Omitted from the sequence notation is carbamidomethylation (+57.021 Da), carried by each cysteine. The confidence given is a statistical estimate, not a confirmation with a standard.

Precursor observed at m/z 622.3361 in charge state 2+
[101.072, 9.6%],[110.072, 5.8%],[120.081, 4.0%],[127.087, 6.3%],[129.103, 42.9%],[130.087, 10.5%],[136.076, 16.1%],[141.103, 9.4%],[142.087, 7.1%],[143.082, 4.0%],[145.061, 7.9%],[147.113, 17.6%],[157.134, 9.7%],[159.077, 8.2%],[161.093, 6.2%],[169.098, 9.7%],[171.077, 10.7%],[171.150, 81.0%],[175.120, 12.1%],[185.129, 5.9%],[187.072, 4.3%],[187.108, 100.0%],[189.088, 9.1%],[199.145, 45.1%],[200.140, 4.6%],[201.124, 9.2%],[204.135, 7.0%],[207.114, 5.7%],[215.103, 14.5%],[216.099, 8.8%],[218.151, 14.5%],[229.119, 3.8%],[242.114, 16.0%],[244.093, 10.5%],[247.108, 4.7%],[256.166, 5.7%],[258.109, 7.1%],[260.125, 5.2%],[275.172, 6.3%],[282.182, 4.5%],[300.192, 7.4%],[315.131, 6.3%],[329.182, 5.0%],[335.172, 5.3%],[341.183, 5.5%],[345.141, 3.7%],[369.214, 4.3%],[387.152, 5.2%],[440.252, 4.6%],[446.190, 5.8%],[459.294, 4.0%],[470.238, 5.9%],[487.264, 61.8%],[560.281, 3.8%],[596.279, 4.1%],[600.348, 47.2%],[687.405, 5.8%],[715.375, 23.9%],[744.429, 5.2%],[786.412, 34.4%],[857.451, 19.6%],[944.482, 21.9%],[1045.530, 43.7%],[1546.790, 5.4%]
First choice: VVTSAADIPQSR
Match probability: 99%
Mods: none
Elemental formula: C52H90N16O19
Theoretical neutral mass: 1242.6568 Da
Explained intensity: 57%
Bond coverage: 8 of 11
From protein: Proline-rich protein 11 (Prr11, Q8BHE0)
Position in protein: 44-55
Order not fixed by the main ion series: P9-S11
Fragment matches:
[101.072, 9.6%] (imm. Q),[110.072, 5.8%] (?),[120.081, 4.0%] (?),[127.087, 6.3%] (?),[129.103, 42.9%] (?),[130.087, 10.5%] (?),[136.076, 16.1%] (?),[141.103, 9.4%] (?),[142.087, 7.1%] (?),[143.082, 4.0%] (internal-AA),[145.061, 7.9%] (?),[147.113, 17.6%] (?),[157.134, 9.7%] (?),[159.077, 8.2%] (internal-SA),[161.093, 6.2%] (internal-TS-CO),[169.098, 9.7%] (?),[171.077, 10.7%] (internal-TS-H2O),[171.150, 81.0%] (a2),[175.120, 12.1%] (y1),[185.129, 5.9%] (?),[187.072, 4.3%] (internal-AD),[187.108, 100.0%] (?),[189.088, 9.1%] (internal-TS),[199.145, 45.1%] (b2),[200.140, 4.6%] (?),[201.124, 9.2%] (internal-VT),[204.135, 7.0%] (?),[207.114, 5.7%] (?),[215.103, 14.5%] (?),[216.099, 8.8%] (internal-QS),[218.151, 14.5%] (?),[229.119, 3.8%] (internal-DI),[242.114, 16.0%] (internal-TSA-H2O),[244.093, 10.5%] (?),[247.108, 4.7%] (?),[256.166, 5.7%] (?),[258.109, 7.1%] (internal-AAD),[260.125, 5.2%] (internal-TSA),[275.172, 6.3%] (?),[282.182, 4.5%] (b3-H2O),[300.192, 7.4%] (b3),[315.131, 6.3%] (?),[329.182, 5.0%] (?),[335.172, 5.3%] (?),[341.183, 5.5%] (?),[345.141, 3.7%] (internal-SAAD),[369.214, 4.3%] (b4-H2O),[387.152, 5.2%] (?),[440.252, 4.6%] (b5-H2O),[446.190, 5.8%] (?),[459.294, 4.0%] (?),[470.238, 5.9%] (y4-NH3),[487.264, 61.8%] (y4),[560.281, 3.8%] (?),[596.279, 4.1%] (?),[600.348, 47.2%] (y5),[687.405, 5.8%] (?),[715.375, 23.9%] (y6),[744.429, 5.2%] (?),[786.412, 34.4%] (y7),[857.451, 19.6%] (y8),[944.482, 21.9%] (y9),[1045.530, 43.7%] (y10),[1546.790, 5.4%] (?)

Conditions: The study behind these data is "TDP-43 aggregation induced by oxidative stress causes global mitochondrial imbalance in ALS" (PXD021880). The biological material was derived from Mus musculus. The proteins underwent trypsin digestion. MS/MS acquired on Q Exactive HF. Note that fragments of known charge are reported as if singly charged.